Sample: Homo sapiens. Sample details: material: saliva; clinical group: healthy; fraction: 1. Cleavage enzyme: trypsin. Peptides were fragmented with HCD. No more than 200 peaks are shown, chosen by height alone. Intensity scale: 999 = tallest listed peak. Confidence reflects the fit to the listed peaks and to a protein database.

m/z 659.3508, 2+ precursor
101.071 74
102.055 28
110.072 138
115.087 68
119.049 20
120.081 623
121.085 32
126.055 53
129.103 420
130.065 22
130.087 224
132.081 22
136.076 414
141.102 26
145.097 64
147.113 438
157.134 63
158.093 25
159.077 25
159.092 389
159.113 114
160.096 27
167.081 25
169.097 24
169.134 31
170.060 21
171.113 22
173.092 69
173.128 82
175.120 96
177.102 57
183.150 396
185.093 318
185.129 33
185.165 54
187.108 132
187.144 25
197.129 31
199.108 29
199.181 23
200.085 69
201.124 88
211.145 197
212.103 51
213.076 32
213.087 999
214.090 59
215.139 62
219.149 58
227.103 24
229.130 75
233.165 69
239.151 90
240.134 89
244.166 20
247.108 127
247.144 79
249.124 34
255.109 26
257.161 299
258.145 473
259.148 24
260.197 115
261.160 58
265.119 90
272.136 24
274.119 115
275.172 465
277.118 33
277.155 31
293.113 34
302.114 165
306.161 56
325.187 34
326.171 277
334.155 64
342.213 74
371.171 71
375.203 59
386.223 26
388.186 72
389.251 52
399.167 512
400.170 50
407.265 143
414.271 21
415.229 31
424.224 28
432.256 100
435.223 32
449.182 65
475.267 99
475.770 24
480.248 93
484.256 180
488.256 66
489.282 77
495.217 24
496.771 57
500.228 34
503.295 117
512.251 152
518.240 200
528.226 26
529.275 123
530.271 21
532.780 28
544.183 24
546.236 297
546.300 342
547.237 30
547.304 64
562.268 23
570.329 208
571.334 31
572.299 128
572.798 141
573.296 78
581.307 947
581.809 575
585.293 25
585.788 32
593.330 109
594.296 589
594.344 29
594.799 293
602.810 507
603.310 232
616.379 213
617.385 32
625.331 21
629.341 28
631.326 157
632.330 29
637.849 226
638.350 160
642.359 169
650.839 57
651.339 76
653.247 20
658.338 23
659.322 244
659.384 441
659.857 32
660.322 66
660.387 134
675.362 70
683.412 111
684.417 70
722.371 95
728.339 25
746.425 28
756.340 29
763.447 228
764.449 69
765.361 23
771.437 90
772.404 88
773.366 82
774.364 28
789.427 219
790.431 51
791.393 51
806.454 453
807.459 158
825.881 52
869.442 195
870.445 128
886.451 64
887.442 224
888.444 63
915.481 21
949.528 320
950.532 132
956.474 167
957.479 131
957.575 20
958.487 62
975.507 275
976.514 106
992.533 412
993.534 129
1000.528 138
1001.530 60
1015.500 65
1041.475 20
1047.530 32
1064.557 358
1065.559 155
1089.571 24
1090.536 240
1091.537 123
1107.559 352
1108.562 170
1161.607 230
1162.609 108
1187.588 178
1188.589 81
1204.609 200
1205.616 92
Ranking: {"IPDWFLNRQ(+0.98)K": "75%", "IPDWFLN(+0.98)RQK": "20%"}
The fragments leave the site open.
Organism: Homo sapiens; Observed mass: 1316.687 Da
Peak assignments, taking the likeliest candidate: 120.081 immonium F | 121.085 immonium F M+1 | 129.103 y(1)-H2O | 130.087 y(1)-NH3 | 147.113 y(1) | 159.092 immonium W | 160.096 immonium W M+1 | 183.150 a(2) | 211.145 b(2) | 258.145 y(2)-H2O | 259.148 y(2)-H2O M+1 | 326.171 b(3) | 375.203 internal FLN | 399.167 internal PDW | 400.170 internal PDW M+1 | 415.229 y(3)-NH3 | 432.256 y(3) | 449.182 internal DWF | 484.256 a(4) | 488.256 y(7)-NH3²⁺ | 496.771 y(7)²⁺ | 512.251 b(4) | 529.275 y(4)-NH3 | 546.236 internal PDWF | 546.300 y(4) | 547.237 internal PDWF M+1 | 547.304 y(4) M+1 | 562.268 internal DWFL | 594.296 y(9)-NH3²⁺ | 594.799 y(9)-NH3²⁺ M+1 | 602.810 y(9)²⁺ | 603.310 y(9)²⁺ M+1 | 642.359 y(5)-NH3 | 650.839 parent-NH3²⁺ | 651.339 parent-NH3²⁺ M+1 | 659.322 internal PDWFL | 660.322 internal PDWFL M+1 | 772.404 b(6) | 773.366 internal PDWFLN | 774.364 internal PDWFLN M+1 | 789.427 y(6)-NH3 | 790.431 y(6)-NH3 M+1 | 806.454 y(6) | 807.459 y(6) M+1 | 886.451 b(7) | 975.507 y(7)-NH3 | 976.514 y(7)-NH3 M+1 | 992.533 y(7) | 993.534 y(7) M+1 | 1090.536 y(8)-NH3 | 1091.537 y(8)-NH3 M+1 | 1107.559 y(8) | 1108.562 y(8) M+1 | 1187.588 y(9)-NH3 | 1188.589 y(9)-NH3 M+1 | 1204.609 y(9) | 1205.616 y(9) M+1